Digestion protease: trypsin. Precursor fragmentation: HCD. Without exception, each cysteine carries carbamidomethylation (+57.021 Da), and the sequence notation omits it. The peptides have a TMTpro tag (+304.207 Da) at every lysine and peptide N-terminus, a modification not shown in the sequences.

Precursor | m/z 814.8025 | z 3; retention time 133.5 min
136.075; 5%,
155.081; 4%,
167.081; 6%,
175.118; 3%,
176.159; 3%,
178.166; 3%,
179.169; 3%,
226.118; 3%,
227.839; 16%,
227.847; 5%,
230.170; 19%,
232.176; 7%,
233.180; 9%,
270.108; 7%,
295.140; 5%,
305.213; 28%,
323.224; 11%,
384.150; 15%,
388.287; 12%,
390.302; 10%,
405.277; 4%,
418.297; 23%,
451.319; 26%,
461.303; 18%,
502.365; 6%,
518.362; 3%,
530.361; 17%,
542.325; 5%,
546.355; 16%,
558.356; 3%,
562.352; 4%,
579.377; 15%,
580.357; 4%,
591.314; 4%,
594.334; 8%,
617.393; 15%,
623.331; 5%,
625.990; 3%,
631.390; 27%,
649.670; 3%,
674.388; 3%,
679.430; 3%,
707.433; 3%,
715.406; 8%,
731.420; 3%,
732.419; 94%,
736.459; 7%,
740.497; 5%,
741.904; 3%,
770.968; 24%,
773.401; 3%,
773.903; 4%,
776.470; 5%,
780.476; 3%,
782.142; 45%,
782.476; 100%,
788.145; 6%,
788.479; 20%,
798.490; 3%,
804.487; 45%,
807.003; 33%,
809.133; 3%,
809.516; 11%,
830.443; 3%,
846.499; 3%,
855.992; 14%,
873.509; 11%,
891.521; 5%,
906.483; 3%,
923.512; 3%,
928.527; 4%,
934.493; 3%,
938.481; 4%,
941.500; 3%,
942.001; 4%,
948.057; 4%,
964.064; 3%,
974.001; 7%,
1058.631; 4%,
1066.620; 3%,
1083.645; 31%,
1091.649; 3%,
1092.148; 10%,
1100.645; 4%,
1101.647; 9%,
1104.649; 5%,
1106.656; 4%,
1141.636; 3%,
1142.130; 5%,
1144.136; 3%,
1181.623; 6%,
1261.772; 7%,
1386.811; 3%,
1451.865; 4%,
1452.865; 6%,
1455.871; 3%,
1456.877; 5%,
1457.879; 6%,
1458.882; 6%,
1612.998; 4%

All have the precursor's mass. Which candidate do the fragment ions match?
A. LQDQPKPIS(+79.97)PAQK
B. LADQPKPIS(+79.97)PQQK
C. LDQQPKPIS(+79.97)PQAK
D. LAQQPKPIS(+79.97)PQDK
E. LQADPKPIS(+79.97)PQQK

Option: E; peptide: LQADPKPIS(+79.97)PQQK.

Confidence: 99%
Peak labels:
y1	451.319
y2	579.377
y3	707.433
y4	804.487
y7	1181.623
y7^2	591.314
y9^2	855.992
b1	418.297
b2	546.355
b3	617.393
b4	732.419
b6	1261.772
b6^2	631.390
b8^2	736.459
y2-NH3	562.352
y5-H3PO4	873.509
y7-H3PO4	1083.645
y7-H3PO4^2	542.325
y9-H3PO4	1612.998
y9-H3PO4^2	807.003
y12-H3PO4^2	964.064
b9-H3PO4^2	770.968
b11-H2O^2	923.512
a1	390.302
a2	518.362
precursor-H3PO4^3	782.142
precursor-NH3^3	809.133
int(PQ)	226.118
int(PK-CO)	502.365
int(PK)	530.361
int(PKPI)	740.497
tag ion	305.213
precursor-H3PO4^3 13C	782.476